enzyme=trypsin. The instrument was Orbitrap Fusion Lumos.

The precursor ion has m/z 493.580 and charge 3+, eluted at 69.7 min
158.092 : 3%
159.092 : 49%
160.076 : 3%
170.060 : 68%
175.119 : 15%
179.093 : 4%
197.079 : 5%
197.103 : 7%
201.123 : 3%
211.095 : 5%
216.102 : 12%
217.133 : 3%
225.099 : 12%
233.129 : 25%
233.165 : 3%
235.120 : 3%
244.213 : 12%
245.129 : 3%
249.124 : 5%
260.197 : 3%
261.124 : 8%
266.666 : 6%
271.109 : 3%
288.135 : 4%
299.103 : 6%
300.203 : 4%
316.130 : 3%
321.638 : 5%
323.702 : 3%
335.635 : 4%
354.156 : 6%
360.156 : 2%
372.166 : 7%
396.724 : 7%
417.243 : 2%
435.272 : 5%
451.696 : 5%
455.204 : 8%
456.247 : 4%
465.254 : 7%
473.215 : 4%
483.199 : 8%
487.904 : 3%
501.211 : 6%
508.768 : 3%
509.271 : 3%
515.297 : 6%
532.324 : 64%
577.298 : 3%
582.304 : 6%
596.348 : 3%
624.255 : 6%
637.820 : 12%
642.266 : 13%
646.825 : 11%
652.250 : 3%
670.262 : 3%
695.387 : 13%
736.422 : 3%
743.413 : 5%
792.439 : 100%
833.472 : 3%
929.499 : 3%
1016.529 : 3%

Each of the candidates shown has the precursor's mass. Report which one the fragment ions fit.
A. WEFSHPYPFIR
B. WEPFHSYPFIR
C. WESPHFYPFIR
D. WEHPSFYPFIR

A fits best. Compare the matched b and y ions: 14 for A, 8 for B, 8 for C and 10 for D.

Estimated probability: 0.99
Ion assignments:
- 158.092: y1-NH3
- 159.092: immonium W
- 175.119: y1
- 197.103: int SH-CO
- 217.133: int PF-CO
- 225.099: int SH
- 233.129: int PY-CO
- 235.120: int HP
- 245.129: int PF
- 261.124: int PY
- 266.666: y4^2
- 288.135: a2
- 316.130: b2
- 354.156: int FSH-H2O
- 372.166: int FSH
- 396.724: y6^2
- 435.272: y3
- 465.254: y7^2
- 487.904: prec-NH3^3
- 501.211: int EFSH
- 508.768: y8^2
- 509.271: y8^2+i
- 515.297: y4-NH3
- 532.324: y4
- 582.304: y9^2
- 637.820: y10-H2O^2
- 646.825: y10^2
- 695.387: y5
- 792.439: y6
- 929.499: y7
- 1016.529: y8